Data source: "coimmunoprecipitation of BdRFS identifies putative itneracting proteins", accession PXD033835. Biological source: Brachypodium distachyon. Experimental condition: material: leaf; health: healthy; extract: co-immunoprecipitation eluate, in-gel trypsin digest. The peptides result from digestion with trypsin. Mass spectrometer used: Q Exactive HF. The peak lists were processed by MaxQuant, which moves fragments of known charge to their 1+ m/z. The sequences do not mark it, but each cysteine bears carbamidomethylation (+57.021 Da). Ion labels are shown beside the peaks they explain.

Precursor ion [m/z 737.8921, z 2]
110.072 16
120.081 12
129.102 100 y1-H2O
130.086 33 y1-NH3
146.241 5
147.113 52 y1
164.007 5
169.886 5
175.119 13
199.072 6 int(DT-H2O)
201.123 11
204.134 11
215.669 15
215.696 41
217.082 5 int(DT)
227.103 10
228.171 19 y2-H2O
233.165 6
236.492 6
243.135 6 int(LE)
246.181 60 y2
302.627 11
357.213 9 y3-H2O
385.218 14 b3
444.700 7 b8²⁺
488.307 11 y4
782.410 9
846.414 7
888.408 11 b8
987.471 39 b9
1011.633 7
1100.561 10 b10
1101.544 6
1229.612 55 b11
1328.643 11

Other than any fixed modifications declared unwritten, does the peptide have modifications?
Nope.

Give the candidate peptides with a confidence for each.
- RIDTGEESVLEVK - 0.99